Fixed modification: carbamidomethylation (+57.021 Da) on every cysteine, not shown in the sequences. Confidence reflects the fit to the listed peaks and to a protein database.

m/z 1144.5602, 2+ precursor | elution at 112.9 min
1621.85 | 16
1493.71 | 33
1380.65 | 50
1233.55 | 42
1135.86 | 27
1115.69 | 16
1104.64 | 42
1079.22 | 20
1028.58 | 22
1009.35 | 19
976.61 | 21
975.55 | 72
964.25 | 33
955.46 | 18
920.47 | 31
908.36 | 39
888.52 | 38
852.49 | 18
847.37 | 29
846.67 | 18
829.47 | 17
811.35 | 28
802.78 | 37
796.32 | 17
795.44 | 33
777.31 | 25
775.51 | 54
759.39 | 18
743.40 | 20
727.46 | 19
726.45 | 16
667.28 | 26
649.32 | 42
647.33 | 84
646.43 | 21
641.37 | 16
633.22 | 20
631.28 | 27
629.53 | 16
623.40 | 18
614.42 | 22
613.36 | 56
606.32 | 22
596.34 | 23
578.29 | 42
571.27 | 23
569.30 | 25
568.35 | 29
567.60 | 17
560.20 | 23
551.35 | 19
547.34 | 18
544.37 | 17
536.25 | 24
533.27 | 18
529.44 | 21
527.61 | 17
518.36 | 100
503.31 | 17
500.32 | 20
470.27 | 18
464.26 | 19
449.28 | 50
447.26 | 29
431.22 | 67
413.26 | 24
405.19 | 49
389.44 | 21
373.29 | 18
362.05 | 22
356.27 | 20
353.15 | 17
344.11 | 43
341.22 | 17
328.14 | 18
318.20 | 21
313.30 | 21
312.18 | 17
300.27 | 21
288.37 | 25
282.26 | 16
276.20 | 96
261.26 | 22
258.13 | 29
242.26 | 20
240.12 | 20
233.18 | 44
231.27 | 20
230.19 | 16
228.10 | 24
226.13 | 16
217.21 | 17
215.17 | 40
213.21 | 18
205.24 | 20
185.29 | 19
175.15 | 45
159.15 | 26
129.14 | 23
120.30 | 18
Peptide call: MTESFAQLFEESLKEIETR
Match probability: 99%
Formula: C100H158N24O35S
Calculated monoisotopic mass: 2287.1042 Da
Mass error: +0.7 ppm
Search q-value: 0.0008
Observed mass: 2287.106 Da
Order not fixed by the main ion series: none
Matched peaks: {"y1": 175.15, "y2": 276.20, "y3": 405.19, "y4": 518.36, "y5": 647.33, "y6": 775.51, "y7": 888.52, "y8": 975.55, "y9": 1104.64, "y10": 1233.55, "y11": 1380.65, "y12": 1493.71, "y13": 1621.85, "y15^2": 920.47, "y16^2": 964.25, "y17^2": 1028.58, "y18^2": 1079.22, "b2": 233.18, "b3": 362.05, "b4": 449.28, "b5": 596.34, "b6": 667.28, "b7": 795.44, "b8": 908.36, "y2-18": 258.13, "y4-18": 500.32, "b2-18": 215.17, "b3-18": 344.11, "b4-18": 431.22, "b5-18": 578.29, "b6-18": 649.32, "b7-18": 777.31, "a2": 205.24, "a5": 568.35, "precursor-18^2": 1135.86, "imm F": 120.30, "b7 isotope": 796.32, "y8 isotope": 976.61}

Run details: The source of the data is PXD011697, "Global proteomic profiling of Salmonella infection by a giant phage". Species of origin: Salmonella phage SPN3US. Sample conditions: material: cells; medium: M9CA medium with glucose. Enzyme used for proteolysis: trypsin. Acquisition instrument: Orbitrap Fusion Lumos. MS2 resolution: low (0.5 m/z tolerance).